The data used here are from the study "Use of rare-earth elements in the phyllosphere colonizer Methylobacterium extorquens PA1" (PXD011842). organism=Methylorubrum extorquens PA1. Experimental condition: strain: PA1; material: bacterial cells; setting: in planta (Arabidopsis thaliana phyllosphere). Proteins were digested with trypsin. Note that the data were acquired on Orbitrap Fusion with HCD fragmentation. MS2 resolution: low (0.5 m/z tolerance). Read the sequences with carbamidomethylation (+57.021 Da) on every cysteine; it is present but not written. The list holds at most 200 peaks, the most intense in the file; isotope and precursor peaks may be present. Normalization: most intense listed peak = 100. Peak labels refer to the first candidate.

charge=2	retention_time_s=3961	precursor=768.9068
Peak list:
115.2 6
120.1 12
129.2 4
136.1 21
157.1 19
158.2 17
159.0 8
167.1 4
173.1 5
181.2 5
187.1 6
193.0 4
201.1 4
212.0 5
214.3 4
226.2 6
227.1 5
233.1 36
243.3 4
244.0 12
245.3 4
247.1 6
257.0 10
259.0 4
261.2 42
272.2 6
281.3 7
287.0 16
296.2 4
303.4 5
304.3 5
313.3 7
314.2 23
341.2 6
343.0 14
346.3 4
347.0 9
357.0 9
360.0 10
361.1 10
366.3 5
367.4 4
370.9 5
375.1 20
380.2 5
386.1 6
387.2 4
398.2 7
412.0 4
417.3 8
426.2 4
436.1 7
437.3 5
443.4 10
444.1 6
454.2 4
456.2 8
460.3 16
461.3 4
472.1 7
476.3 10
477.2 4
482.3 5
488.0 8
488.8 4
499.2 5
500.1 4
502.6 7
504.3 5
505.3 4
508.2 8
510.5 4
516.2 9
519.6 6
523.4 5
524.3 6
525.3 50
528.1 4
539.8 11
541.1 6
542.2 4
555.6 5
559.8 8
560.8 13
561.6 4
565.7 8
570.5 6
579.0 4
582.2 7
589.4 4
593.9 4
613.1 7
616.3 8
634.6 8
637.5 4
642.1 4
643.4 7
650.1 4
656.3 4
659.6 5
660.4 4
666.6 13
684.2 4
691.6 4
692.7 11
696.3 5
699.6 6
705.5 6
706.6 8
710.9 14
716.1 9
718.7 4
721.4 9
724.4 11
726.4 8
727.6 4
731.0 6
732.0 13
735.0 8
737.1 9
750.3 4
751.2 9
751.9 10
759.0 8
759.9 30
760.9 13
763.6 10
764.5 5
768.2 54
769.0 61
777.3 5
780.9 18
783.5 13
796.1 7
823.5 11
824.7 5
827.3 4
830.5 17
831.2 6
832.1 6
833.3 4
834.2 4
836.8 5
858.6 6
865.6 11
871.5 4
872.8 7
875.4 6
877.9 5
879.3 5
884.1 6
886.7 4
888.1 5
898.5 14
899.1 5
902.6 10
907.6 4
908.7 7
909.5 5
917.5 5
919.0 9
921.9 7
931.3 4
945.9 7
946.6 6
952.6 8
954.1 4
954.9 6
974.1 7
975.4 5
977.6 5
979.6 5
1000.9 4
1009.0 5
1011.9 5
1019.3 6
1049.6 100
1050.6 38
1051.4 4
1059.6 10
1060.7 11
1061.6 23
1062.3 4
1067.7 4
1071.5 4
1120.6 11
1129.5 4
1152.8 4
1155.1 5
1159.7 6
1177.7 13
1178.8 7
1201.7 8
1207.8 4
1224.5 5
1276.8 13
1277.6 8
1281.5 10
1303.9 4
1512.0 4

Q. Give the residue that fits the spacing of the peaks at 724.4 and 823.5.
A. The residue matching the gap of 99.1 is valine (V), residue mass 99.1.

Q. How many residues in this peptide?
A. 14 amino acid residues.

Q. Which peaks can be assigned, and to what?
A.
  508.2 y4
  637.5 y5 +E
  724.4 y6 +S
  823.5 y7 +V
  952.6 y8 +E
  1049.6 y9 +P
  525.3 y9^2
  1120.6 y10 +A
  560.8 y10^2
  1177.7 y11 +G
  1276.8 y12 +V
  261.2 b2 +IF
  417.3 b4 +VG
  157.1 y1-H2O
  1159.7 y11-H2O
  233.1 a2
  460.3 a5
  759.9 precursor-H2O^2
  120.1 immonium F
  136.1 immonium Y
  824.7 y7 isotope
  1050.6 y9 isotope
  1178.8 y11 isotope
  1277.6 y12 isotope

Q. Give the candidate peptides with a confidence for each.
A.
#1 IFVGAPEVSEAVYR [99%]

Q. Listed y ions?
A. y4, y5, y6, y7, y8, y9, y10, y11 and y12.

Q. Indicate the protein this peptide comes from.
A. histidine kinase (KEC54_14680, A0AAX3W8X6), residues 133 to 146; the same sequence is also encoded elsewhere (other genes: 1).

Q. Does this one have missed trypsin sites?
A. It has none.

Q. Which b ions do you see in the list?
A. b2 and b4.